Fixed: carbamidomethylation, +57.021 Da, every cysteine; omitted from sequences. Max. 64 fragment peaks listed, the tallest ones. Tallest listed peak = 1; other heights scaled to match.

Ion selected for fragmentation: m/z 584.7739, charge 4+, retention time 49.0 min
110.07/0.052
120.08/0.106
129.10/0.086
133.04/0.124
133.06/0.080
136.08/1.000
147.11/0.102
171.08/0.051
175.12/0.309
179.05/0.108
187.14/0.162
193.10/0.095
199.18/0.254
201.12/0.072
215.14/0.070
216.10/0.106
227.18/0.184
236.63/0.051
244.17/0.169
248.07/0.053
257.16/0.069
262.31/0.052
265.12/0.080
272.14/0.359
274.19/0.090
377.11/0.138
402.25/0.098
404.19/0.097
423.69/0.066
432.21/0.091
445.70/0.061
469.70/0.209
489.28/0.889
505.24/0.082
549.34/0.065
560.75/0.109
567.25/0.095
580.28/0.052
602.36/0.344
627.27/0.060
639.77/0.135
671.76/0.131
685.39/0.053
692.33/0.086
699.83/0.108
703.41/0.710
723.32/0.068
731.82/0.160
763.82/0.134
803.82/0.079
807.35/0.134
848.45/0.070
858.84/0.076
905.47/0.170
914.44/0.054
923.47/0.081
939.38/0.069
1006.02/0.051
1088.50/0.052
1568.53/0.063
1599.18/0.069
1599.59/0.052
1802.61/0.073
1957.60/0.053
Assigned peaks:
136.08,immonium Y
489.28,y4
703.41,y6
272.14,b2
602.36,y5
175.12,y1
469.70,b7^2
187.14,int. TI-CO
377.11,int. TDC
133.04,immonium C(cam)
560.75,b9-H2O^2
216.10,int. SQ
402.25,y3
404.19,b6^2
274.19,y2
692.33,b5
265.12,int. YT
201.12,int. VT
215.14,int. TI
257.16,y2-NH3
685.39,y6-H2O
236.63,y4-NH3^2
Proposed peptides:
* RN[Deamidated]EKYDMVTDCGYTISQVR	firm
Mods: deamidation on N2
Calculated mass: 2335.0573 Da
Precursor error: +3.9 ppm
Bonds covered: 10 of 18
From protein: Olfactomedin-like protein 3 (OLFML3, Q9NRN5)
Organism: Homo sapiens
Residues the ladder does not order: R1-N2, E3-Y5, V8-Y13

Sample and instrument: organism=Homo sapiens. Conditions of this sample: clinical group: histologically normal; time: adult; material: ovary; extract: basic reversed-phase peptide fractionation; method: basic reversed-phase fractionation, LTQ Orbitrap Elite; fraction: 02. Proteolysis: trypsin. The spectra were recorded with HCD fragmentation.